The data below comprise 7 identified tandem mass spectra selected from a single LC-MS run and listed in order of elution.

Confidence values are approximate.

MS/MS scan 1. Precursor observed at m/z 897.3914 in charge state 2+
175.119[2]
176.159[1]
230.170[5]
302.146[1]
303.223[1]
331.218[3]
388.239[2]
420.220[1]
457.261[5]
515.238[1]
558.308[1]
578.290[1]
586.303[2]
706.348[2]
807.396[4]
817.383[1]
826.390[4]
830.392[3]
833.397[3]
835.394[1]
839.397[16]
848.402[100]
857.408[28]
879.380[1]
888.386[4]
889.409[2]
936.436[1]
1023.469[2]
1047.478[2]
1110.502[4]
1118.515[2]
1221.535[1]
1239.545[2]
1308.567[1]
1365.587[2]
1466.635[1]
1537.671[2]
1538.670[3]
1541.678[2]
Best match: (tmt)-TGSESS(ph)Q(deam)TGASATSGR
Match probability: 0.90
Mods: a TMT 6/10/11-plex tag on the N-terminus, phosphorylation on S6 and deamidation on Q7
Calculated monoisotopic mass: 1792.7679 Da
Source protein: Eukaryotic translation initiation factor 4B (Eif4b, Q8BGD9)
Interpreted peaks:
175.119,y1
420.220,y4
578.290,y6
706.348,y8
807.396,y9
936.436,y10
331.218,b1
388.239,b2
302.146,y3-NH3
1221.535,y13-H3PO4
1308.567,y14-H3PO4
1365.587,y15-H3PO4
457.261,b3-H2O
586.303,b4-H2O
889.409,b7-H3PO4
1047.478,b9-H3PO4
1118.515,b10-H3PO4
303.223,a1
848.402,prec-H3PO4^2
888.386,prec-H2O^2
230.170,tag ion

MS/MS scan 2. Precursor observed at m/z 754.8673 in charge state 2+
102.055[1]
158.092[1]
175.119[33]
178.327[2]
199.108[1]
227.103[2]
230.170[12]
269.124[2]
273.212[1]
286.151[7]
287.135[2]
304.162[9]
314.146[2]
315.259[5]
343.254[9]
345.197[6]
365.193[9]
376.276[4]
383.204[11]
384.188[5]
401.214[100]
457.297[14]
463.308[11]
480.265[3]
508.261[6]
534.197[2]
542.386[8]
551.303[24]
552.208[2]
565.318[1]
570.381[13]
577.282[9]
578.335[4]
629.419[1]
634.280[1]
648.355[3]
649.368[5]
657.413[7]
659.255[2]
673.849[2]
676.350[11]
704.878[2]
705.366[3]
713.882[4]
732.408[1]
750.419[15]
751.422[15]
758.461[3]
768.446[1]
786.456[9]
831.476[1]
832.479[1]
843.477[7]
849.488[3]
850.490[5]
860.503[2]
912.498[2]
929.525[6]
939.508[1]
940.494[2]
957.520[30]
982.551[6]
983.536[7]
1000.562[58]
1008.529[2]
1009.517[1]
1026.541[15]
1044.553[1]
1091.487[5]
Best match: (tmt)-INISEGNC(mmts)PER via the M+2 peak
Match probability: 0.99
Mods: a TMT 6/10/11-plex tag on the N-terminus and methylthio (MMTS) blocking on C8
Calculated monoisotopic mass: 1505.7169 Da
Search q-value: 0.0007
Interpreted peaks:
175.119,y1
304.162,y2
401.214,y3
343.254,b1
457.297,b2
570.381,b3
657.413,b4
786.456,b5
843.477,b6
957.520,b7
158.092,y1-NH3
286.151,y2-H2O
287.135,y2-NH3
383.204,y3-H2O
384.188,y3-NH3
768.446,b5-H2O
939.508,b7-H2O
940.494,b7-NH3
315.259,a1
542.386,a3
629.419,a4
758.461,a5
929.525,a7
199.108,internal PE-CO
227.103,internal PE
102.055,immonium E
230.170,tag ion

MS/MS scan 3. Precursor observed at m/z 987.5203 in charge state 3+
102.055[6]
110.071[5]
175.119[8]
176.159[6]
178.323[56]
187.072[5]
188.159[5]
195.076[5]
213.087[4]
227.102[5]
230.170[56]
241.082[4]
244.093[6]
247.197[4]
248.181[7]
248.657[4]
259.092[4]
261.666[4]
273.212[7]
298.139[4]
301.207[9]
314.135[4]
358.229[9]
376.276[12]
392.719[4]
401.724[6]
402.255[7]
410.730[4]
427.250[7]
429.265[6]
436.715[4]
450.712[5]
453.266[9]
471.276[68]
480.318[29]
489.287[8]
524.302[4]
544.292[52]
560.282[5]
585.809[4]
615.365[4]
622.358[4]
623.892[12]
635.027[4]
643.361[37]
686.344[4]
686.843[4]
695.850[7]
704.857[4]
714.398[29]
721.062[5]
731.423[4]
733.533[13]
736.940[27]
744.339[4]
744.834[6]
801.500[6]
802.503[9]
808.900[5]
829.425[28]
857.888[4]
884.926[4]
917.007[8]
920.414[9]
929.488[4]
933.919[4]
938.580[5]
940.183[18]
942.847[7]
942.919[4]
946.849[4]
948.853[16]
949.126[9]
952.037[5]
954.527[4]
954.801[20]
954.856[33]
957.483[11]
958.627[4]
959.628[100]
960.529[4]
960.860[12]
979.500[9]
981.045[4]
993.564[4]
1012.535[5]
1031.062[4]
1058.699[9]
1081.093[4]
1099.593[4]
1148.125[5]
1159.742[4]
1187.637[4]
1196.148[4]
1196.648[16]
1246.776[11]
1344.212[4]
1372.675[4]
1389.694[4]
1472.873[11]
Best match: (tmt)-ATS(ph)PPHLDGTSNPESTVPEK(tmt)K(tmt) via the M+1 peak
Match probability: 0.95
Mods: a TMT 6/10/11-plex tag on the N-terminus, phosphorylation on S3, a TMT 6/10/11-plex tag on K20 and a TMT 6/10/11-plex tag on K21
Calculated monoisotopic mass: 2958.5308 Da
Source protein: Protein PML (Pml, Q60953)
Interpreted peaks:
376.276,y1
733.533,y2
959.628,y4
480.318,y4^2
1058.699,y5
1159.742,y6
1246.776,y7
623.892,y7^2
1472.873,y9
736.940,y9^2
1196.148,y18^2
301.207,b1
402.255,b2
450.712,b6^2
744.339,b12^2
1187.637,y18-NH3^2
471.276,b3-H3PO4
401.724,b6-H3PO4^2
544.292,b9-H3PO4^2
1389.694,b12-H3PO4
942.919,b16-NH3^2
273.212,a1
954.527,prec-H3PO4^3
314.135,internal PES
560.282,internal PPHLD
102.055,immonium E
110.071,immonium H
230.170,tag ion
744.834,b12^2+i
954.856,prec-H3PO4^3+i
1196.648,y18^2+i

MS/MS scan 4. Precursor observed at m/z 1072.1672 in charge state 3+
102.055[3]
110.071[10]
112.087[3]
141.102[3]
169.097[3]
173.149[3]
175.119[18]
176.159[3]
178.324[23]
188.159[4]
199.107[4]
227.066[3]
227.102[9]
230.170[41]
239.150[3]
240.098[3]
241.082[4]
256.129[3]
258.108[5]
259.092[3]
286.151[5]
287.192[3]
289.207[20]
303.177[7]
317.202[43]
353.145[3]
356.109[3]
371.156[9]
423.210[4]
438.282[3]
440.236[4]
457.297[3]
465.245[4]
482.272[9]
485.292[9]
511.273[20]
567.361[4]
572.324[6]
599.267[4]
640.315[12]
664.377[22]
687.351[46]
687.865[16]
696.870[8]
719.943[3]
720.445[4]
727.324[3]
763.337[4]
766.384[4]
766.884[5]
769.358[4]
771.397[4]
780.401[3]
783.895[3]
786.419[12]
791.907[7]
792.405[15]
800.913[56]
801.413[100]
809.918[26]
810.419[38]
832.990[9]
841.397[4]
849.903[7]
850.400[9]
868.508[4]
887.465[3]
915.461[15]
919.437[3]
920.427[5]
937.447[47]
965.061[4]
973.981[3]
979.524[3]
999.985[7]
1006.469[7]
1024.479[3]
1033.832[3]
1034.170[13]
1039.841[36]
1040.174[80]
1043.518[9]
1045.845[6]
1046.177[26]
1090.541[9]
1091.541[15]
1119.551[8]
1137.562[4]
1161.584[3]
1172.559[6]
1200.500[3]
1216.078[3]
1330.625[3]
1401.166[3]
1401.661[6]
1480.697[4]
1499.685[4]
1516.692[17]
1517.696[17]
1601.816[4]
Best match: (tmt)-SPASDVQ(deam)QET(ph)GADPEVRLSPAEEAHQR
Match probability: 0.90
Mods: a TMT 6/10/11-plex tag on the N-terminus, deamidation on Q7 and phosphorylation on T10
Calculated monoisotopic mass: 3213.4778 Da
Source protein: Unconventional myosin-XVIIIa (Myo18a, A0A4Y5WWJ7)
Interpreted peaks:
175.119,y1
303.177,y2
440.236,y3
511.273,y4
640.315,y5
769.358,y6
937.447,y8
1024.479,y9
1137.562,y10
696.870,y12^2
809.918,y14^2
317.202,b1
485.292,b3
572.324,b4
687.351,b5
786.419,b6
915.461,b7
1043.518,b8
1172.559,b9
286.151,y2-NH3
423.210,y3-NH3
919.437,y8-H2O
920.427,y8-NH3
1006.469,y9-H2O
1119.551,y10-H2O
687.865,y12-H2O^2
800.913,y14-H2O^2
1090.541,b19-H3PO4^2
289.207,a1
457.297,a3
887.465,a7
141.102,internal PA-CO
169.097,internal PA
199.107,internal PE-CO
227.102,internal PE
241.082,internal EE-H2O
256.129,internal PAS
258.108,internal Q(deam)Q
259.092,internal EE
371.156,internal PASD
482.272,internal PEVR
599.267,internal PASDVQ(deam)
102.055,immonium E
110.071,immonium H
112.087,immonium R-NH3
230.170,tag ion
801.413,y14-H2O^2+i
810.419,y14^2+i

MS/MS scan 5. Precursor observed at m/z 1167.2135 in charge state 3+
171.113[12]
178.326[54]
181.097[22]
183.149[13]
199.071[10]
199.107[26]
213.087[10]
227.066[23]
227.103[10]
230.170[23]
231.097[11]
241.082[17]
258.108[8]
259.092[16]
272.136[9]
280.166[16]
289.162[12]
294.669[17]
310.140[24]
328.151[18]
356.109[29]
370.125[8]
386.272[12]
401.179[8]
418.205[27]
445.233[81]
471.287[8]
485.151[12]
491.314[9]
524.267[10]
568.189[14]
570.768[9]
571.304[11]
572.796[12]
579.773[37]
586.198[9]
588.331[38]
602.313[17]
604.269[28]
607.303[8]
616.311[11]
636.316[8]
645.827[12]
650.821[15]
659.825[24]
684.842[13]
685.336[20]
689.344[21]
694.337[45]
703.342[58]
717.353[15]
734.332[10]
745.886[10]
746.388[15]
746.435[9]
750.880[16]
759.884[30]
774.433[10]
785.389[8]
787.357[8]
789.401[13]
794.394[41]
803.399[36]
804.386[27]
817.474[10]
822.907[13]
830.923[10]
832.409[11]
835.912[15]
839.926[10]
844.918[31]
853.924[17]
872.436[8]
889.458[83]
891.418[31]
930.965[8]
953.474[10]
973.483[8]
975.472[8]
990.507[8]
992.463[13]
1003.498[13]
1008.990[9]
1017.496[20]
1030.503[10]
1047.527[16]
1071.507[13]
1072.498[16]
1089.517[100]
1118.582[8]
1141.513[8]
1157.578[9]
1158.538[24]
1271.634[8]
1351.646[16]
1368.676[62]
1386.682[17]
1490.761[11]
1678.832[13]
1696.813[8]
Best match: (tmt)-RS(ph)N(deam)SVDTGPSSSLSTPTEPLSPTSSLGEERN
Match probability: 0.85
Mods: a TMT 6/10/11-plex tag on the N-terminus, phosphorylation on S2 and deamidation on N3
Calculated monoisotopic mass: 3498.6202 Da
Source protein: Glycogen [starch] synthase, muscle (Gys1, Q9Z1E4)
Interpreted peaks:
289.162,y2
418.205,y3
604.269,y5
717.353,y6
804.386,y7
891.418,y8
992.463,y9
1089.517,y10
1386.682,y13
386.272,b1
272.136,y2-NH3
401.179,y3-NH3
787.357,y7-NH3
1071.507,y10-H2O
1072.498,y10-NH3
1158.538,y11-H2O
579.773,y11-H2O^2
1271.634,y12-H2O
636.316,y12-H2O^2
1368.676,y13-H2O
684.842,y13-H2O^2
685.336,y13-NH3^2
1696.813,y16-NH3
607.303,b10-H3PO4^2
650.821,b11-H3PO4^2
694.337,b12-H3PO4^2
750.880,b13-H3PO4^2
794.394,b14-H3PO4^2
844.918,b15-H3PO4^2
310.140,internal PTE-H2O
328.151,internal PTE
230.170,tag ion

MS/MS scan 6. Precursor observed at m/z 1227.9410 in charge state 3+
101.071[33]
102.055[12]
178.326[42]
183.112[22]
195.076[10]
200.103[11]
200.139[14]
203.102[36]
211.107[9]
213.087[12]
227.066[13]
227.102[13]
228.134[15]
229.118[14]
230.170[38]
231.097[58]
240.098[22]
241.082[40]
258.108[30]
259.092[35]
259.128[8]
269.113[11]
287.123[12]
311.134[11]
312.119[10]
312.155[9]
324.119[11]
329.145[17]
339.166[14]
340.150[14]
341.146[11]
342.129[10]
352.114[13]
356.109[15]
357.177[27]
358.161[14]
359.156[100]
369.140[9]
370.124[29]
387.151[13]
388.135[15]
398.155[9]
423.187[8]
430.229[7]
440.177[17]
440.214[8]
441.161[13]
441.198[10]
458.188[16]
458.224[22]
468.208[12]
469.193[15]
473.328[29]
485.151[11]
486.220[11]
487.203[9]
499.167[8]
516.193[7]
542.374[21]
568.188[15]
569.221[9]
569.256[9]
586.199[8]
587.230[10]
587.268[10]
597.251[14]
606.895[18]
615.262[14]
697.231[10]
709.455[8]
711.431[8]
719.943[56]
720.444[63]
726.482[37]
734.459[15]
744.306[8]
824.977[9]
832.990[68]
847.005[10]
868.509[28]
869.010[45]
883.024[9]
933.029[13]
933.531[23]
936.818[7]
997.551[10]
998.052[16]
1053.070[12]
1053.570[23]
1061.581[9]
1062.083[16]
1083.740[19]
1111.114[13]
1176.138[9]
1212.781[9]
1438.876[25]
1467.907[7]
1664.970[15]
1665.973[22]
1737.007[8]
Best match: (tmt)-EEEEEAQEEEVQEEAPEPEEK(tmt)PRPK(tmt)
Match probability: 0.90
Mods: a TMT 6/10/11-plex tag on the N-terminus, a TMT 6/10/11-plex tag on K21 and a TMT 6/10/11-plex tag on K25
Calculated monoisotopic mass: 3680.8150 Da
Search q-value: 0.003
Source protein: Isoform B1e16 of Troponin T, fast skeletal muscle (Tnnt3, Q9QZ47-7)
Interpreted peaks:
473.328,y2
726.482,y4
1083.740,y5
542.374,y5^2
1212.781,y6
606.895,y6^2
1438.876,y8
719.943,y8^2
1664.970,y10
832.990,y10^2
868.509,y11^2
933.029,y12^2
997.551,y13^2
1061.581,y14^2
1111.114,y15^2
709.455,y4-NH3
711.431,y8-NH3^2
1053.070,y14-NH3^2
311.134,internal EAQ-H2O
329.145,internal EAQ
339.166,internal EVQ-H2O
340.150,internal EEV-H2O
357.177,internal EVQ
358.161,internal EEV
369.140,internal QEE-H2O
370.124,internal EEE-H2O
387.151,internal QEE
388.135,internal EEE
458.188,internal EEAQ
486.220,internal EEVQ
487.203,internal EEEV
516.193,internal QEEE
101.071,immonium Q
102.055,immonium E
230.170,tag ion
720.444,y8^2+i
869.010,y11^2+i
933.531,y12^2+i
998.052,y13^2+i
1053.570,y14-NH3^2+i
1062.083,y14^2+i
1665.973,y10+i

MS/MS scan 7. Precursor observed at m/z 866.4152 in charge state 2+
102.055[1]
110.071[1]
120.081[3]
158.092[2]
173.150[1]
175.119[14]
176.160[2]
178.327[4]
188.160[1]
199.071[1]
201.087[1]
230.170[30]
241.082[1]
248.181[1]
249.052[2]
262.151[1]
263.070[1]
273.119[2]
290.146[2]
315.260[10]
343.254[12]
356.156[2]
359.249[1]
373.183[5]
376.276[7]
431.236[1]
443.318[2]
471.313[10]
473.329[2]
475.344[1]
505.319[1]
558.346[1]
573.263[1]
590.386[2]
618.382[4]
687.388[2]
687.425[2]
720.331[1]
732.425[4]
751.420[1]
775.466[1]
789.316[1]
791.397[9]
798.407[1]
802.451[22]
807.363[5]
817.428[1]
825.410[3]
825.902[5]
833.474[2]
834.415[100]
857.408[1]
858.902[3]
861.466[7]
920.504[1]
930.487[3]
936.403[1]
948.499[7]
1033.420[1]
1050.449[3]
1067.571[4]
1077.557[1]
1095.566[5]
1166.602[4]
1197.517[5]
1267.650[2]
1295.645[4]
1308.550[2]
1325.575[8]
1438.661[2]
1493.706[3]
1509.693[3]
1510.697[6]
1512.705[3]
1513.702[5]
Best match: (tmt)-IQFNESFAEM(ox)N(deam)R
Match probability: 0.98
Mods: a TMT 6/10/11-plex tag on the N-terminus, oxidation on M10 and deamidation on N11
Calculated monoisotopic mass: 1730.8137 Da
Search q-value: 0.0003
Source protein: Cytochrome c oxidase subunit 4 isoform 1, mitochondrial (Cox4i1, P19783)
Interpreted peaks:
175.119,y1
290.146,y2
343.254,b1
471.313,b2
618.382,b3
732.425,b4
861.466,b5
948.499,b6
1095.566,b7
1166.602,b8
1295.645,b9
158.092,y1-NH3
273.119,y2-NH3
373.183,y3-CH4SO
573.263,y5-CH4SO
720.331,y6-CH4SO
807.363,y7-CH4SO
936.403,y8-CH4SO
1050.449,y9-CH4SO
1197.517,y10-CH4SO
1325.575,y11-CH4SO
930.487,b6-H2O
1077.557,b7-H2O
1493.706,b11-CH4SO
315.260,a1
443.318,a2
590.386,a3
833.474,a5
920.504,a6
1067.571,a7
1267.650,a9
834.415,prec-CH4SO^2
857.408,prec-H2O^2
102.055,immonium E
120.081,immonium F
230.170,tag ion

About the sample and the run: The sample was prepared from Mus musculus. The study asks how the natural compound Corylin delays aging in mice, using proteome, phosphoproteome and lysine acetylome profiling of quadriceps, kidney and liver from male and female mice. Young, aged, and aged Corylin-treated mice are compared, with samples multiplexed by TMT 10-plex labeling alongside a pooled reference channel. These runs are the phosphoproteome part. Tissue proteins extracted, trypsin digested, TMT 10-plex labeled and pooled; acetyl-lysine immunoaffinity enrichment, then TiO2 phosphopeptide enrichment of flow-through; 2D nanoLC-MS/MS on Dionex UltiMate 3000 with Orbitrap Fusion Lumos, MS2 quantification. Sample details: strain: C57BL/6J; material: quadriceps muscle; extract: TiO2 phosphopeptide enrichment (acetyl-lysine flow-through); sex: male; mixed groups: young, aged, aged + Corylin, pooled reference. Protein digestion was performed with trypsin. Spectrometer: Orbitrap Fusion Lumos.